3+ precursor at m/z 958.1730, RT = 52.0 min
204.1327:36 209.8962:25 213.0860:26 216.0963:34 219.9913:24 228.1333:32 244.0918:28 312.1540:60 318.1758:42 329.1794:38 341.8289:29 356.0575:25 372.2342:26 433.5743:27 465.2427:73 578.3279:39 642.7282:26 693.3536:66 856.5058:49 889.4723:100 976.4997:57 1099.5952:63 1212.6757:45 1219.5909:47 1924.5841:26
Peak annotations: y2 +GK at 204.1327, y3 +N at 318.1758, y4 +F at 465.2427, y5 +I at 578.3279, y6 +D at 693.3536, y8 +PV at 889.4723, y9 +S at 976.4997, y11 +NE at 1219.5909, b8 at 856.5058, b10 +EN at 1099.5952, b11 +L at 1212.6757, TN internal at 216.0963, NL internal at 228.1333, EN internal at 244.0918, PVD internal at 312.1540, NLT internal at 329.1794
Assignment: KLSALETIENLTNLLNESPVDIFNGK 90%
Calculated mass: 2871.5230 Da; Error: -9.0 ppm; Share of listed intensity explained: 78%; Bonds covered: 11 of 25; Protein's organism: Flavobacterium johnsoniae

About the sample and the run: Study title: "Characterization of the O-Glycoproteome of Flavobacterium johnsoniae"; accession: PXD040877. The biological material was derived from Flavobacterium johnsoniae UW101. The sample: strain: UW101; material: soluble fraction; extract: SDS-PAGE gel bands, trypsin digest. Protein digestion was performed with trypsin. Instrument used: Orbitrap Fusion Lumos.